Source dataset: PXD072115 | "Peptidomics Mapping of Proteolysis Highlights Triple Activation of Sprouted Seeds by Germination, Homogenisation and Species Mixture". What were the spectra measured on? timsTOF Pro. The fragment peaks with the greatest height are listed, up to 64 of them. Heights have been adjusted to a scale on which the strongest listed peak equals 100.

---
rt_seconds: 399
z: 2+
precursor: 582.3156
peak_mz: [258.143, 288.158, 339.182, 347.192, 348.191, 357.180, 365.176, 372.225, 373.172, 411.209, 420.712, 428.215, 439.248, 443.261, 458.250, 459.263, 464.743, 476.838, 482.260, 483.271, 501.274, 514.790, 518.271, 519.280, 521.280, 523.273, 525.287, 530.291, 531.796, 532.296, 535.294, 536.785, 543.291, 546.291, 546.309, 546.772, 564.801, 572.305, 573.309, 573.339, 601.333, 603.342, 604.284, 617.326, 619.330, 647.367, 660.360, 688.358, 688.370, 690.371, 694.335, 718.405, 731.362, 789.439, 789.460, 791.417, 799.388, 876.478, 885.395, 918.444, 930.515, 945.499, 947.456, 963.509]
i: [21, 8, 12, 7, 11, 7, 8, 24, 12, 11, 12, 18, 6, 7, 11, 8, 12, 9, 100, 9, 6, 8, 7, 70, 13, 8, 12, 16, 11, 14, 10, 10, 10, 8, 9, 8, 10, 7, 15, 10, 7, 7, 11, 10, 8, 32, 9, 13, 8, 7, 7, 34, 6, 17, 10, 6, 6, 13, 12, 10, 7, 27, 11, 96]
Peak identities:
347.192,y3 +AEK
519.280,y5 +TA
647.367,y6 +K
718.405,y7 +A
789.439,y8 +A
876.478,y9 +S
963.509,y10 +S
482.260,y10^2
531.796,y11^2 +V
288.158,b3 +TVS
258.143,y2-18
501.274,y5-18
945.499,y10-18
523.273,y11-17^2
357.180,b4-18
428.215,b5-18
573.309,prec-18^2
372.225,int. AAKT
373.172,int. TAAE
532.296,y11^2+i
Assignment: TVSSAAKTAAEK [0.99]
PTMs: none
Molecular formula: C48H86N14O19
Intensity explained: 57%
Source protein: Seed biotin-containing protein SBP65 (LOC101504303, A0A1S2XET4)
Measured neutral mass: 1162.617 Da